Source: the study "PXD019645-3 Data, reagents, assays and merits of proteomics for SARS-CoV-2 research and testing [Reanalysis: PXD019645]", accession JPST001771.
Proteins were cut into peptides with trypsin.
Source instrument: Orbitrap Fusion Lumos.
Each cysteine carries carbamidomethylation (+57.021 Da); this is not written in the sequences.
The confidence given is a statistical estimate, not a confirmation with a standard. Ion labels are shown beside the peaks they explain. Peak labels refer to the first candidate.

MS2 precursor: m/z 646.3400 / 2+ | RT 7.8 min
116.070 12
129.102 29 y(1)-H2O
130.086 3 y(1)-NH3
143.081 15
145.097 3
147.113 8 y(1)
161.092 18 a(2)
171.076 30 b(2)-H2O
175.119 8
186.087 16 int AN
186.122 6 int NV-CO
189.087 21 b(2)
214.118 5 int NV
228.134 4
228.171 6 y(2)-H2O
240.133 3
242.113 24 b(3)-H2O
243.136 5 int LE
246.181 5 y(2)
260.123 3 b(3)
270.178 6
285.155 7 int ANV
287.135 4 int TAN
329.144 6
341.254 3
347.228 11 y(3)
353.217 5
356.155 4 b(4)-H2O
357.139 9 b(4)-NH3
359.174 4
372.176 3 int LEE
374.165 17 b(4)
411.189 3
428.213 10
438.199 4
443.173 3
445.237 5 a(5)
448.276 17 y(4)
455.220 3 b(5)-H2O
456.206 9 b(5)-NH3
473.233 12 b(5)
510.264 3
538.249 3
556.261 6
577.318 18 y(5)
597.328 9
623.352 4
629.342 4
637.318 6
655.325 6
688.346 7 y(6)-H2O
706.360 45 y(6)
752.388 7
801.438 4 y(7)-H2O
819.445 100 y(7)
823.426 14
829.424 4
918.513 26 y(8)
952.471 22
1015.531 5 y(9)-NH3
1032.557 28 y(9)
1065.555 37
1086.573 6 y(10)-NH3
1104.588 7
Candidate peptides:
1. STANVLEETTVK 99%
Modified residues: none | Chemical formula: C54H94N14O22 | Monoisotopic mass: 1290.6667 Da | Precursor error: -1.0 ppm | Intensity explained: 70% | Observed mass: 1290.665 Da